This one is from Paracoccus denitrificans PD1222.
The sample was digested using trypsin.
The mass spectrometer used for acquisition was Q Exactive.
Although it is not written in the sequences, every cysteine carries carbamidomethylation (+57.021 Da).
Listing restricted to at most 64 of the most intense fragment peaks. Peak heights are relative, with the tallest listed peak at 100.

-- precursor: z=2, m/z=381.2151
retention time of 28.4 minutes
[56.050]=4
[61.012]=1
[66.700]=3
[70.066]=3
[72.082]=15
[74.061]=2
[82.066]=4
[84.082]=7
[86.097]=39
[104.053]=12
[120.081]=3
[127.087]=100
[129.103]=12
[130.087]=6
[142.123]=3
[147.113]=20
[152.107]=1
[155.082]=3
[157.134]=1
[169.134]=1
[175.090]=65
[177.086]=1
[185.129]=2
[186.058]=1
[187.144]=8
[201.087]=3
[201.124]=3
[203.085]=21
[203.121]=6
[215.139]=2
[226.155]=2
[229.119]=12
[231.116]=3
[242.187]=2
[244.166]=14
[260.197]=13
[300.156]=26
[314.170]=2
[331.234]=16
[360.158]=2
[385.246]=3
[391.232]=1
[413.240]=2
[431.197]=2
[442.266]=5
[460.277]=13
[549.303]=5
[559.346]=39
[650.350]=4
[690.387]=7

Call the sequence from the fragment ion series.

The neutral mass calculated from the precursor m/z 381.2151 and charge 2+ is 760.416 Da.

y ladder, read from the C-terminal end, beginning with water plus a proton (19.018):
y1 147.113: +128.095 = K
y2 260.197: +113.084 = L/I
y3 331.234: +71.037 = A
y4 460.277: +129.043 = E
y5 559.346: +99.069 = V
y6 690.387: +131.041 = M
The gap from the last y ion to the whole peptide (MH+) is 71.04, which corresponds to A

From the N-terminus, the b series, with one proton (1.007) as its origin:
b2 203.085: +202.078 = a mass that would fit A + M, or D + S, or T + T
b4 431.197: +228.112 = a mass that would fit D + L/I, or E + V, or M + P
The gap from the last b ion to the whole peptide (MH+, less water) is 312.22, which corresponds to a mass that would fit R + R

The sequence assigned to this spectrum is AMVEALK, and its computed mass is 760.415 Da. Telling L from I takes more than these masses.

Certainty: confident, 99%
What each peak is:
147.11 → y1
260.20 → y2
331.23 → y3
460.28 → y4
559.35 → y5
690.39 → y6
203.09 → b2
431.20 → b4
129.10 → y1-H2O
130.09 → y1-NH3
242.19 → y2-H2O
442.27 → y4-H2O
175.09 → a2
157.13 → internal AL-CO
185.13 → internal AL
201.09 → internal EA
201.12 → internal VE-CO
203.12 → internal MV-CO
229.12 → internal VE
231.12 → internal MV
300.16 → internal VEA
314.17 → internal EAL
360.16 → internal MVE
413.24 → internal VEAL
72.08 → immonium V
84.08 → immonium K-NH3
86.10 → immonium L/I
104.05 → immonium M